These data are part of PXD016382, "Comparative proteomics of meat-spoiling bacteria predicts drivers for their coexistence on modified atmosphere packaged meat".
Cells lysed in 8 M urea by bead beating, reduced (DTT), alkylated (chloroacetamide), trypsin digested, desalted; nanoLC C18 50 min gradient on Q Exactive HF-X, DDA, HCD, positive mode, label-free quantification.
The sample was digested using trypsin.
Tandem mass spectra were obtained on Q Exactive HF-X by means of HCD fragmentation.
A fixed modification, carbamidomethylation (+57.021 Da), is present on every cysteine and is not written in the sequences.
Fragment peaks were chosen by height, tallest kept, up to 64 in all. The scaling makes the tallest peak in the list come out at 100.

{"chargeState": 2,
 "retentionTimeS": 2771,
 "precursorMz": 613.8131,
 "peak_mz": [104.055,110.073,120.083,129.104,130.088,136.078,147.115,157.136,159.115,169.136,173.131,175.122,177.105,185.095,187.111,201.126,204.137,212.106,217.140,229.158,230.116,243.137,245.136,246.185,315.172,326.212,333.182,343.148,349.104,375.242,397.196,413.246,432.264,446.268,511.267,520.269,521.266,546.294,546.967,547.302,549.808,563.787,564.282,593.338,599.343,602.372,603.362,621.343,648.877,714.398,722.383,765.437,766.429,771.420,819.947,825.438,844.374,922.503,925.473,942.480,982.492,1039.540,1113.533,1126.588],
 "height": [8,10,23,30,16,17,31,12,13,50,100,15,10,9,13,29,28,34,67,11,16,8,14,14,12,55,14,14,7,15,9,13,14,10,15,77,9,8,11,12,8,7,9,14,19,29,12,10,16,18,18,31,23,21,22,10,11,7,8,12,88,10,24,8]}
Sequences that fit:
1. IMGCYGLGISR (0.99)
Monoisotopic mass: 1225.5947 Da
Error: +13.8 ppm
Matched intensity: 26%
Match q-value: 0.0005
Source protein: Proline--tRNA ligase (proS, A0A2X0R1A9)
Protein positions: 437-447
Precursor neutral mass: 1225.612 Da
Termini: one end was not made by the enzyme
Order not fixed by the main ion series: G6-L7, I9-S10
Labelled peaks:
104.055  immonium M
136.078  immonium Y
175.122  y1
217.140  a2
245.136  b2
349.104  internal-MGC
375.242  y3
432.264  y4
602.372  y6
765.437  y7
925.473  y8
982.492  y9
1113.533  y10